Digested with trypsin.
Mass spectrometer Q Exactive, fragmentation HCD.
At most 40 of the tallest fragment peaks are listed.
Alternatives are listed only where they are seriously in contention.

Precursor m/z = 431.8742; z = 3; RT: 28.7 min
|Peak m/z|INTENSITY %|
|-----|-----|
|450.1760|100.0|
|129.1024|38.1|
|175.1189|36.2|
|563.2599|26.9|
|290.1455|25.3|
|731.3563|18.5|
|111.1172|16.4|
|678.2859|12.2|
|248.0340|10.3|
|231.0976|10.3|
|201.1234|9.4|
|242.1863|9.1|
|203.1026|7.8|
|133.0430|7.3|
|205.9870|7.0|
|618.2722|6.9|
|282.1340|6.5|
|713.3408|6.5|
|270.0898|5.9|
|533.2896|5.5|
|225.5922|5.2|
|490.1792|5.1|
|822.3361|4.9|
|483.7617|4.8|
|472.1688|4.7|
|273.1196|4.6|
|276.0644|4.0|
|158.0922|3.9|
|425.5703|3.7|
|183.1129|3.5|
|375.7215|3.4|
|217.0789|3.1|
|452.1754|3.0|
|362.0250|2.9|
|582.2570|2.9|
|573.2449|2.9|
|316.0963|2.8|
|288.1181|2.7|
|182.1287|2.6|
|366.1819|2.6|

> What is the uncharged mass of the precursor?
1292.601 Da, from (m/z − 1.00728) × 3.

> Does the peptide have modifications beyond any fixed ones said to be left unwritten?
Yes. Reportable: carbamidomethylation on C9.

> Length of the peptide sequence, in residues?
Residue count: 11.

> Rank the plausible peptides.
LKTEGSDLC[Carbamidomethyl]DR
Est. probability: 95%

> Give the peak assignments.
175.12: y1, 290.15: y2, 450.18: y3, 225.59: y3++, 563.26: y4, 282.13: y4++, 678.29: y5, 822.34: y7, 242.19: b2, 731.36: b7, 366.18: b7++, 158.09: y1-NH3, 273.12: y2-NH3, 217.08: y3-NH3++, 582.26: y10-NH3++, 713.34: b7-H2O, 203.10: internal TE-CO, 231.10: internal TE, 276.06: internal C[Carbamidomethyl]D, 288.12: internal TEG, 133.04: immonium C(cam)

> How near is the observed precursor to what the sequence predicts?
The m/z should be 431.8750 in theory, so the error is -1.8 ppm.

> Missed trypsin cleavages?
Yes; the enzyme missed 1, after K2.

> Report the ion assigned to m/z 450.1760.
The identity of the m/z 450.1760 peak is y3: the last 3 residues (CDR), charge 1+.

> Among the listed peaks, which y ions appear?
y1, y2, y3, y4, y5 and y7.